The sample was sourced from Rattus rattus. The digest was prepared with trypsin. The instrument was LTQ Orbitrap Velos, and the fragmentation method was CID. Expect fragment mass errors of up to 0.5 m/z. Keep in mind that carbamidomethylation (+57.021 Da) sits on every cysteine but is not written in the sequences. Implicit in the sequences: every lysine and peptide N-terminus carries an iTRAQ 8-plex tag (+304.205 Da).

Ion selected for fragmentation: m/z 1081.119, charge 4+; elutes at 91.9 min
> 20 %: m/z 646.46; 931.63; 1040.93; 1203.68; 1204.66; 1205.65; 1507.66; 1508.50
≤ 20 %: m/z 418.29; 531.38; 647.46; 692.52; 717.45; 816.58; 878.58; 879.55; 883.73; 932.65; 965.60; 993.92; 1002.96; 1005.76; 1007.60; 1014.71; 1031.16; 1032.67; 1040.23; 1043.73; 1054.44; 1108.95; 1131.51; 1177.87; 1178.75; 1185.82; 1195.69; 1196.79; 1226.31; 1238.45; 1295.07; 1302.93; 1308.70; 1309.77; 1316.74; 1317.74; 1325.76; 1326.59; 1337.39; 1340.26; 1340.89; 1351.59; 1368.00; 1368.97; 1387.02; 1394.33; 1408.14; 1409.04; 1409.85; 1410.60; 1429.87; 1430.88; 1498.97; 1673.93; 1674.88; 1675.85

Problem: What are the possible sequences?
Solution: LLDAVDTYIPVPTRDLEKPFLLPVESVYSIPGR, probability 90%

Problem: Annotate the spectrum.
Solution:
418.29	b1
531.38	b2
646.46	b3
647.46	b3 isotope
692.52	y6
717.45	b4
816.58	b5
878.58	y8
931.63	b6
932.65	b6 isotope
1002.96	b21+++
1007.60	y9
1014.71	b7-H2O
1032.67	b7
1108.95	b17++
1195.69	b8
1196.79	b8 isotope
1203.68	y11
1204.66	y11 isotope
1226.31	y30+++
1308.70	b9
1316.74	y12
1317.74	y12 isotope
1429.87	y13
1430.88	y13 isotope
1507.66	y24++
1673.93	y15

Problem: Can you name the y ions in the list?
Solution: y6, y8, y9, y11, y12, y13, y15, y24 and y30.

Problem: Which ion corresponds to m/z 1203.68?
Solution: Ion: y11. m/z: 1203.68. Corresponds to the last 11 residues (PVESVYSIPGR), charge 1+.

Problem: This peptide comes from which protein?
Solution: Elongation factor Tu, mitochondrial (Tufm, P85834, Rattus norvegicus), residues 239 to 271; the same sequence is also encoded elsewhere (other genes: 1).

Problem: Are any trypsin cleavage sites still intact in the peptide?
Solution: Missed after R14; count 1.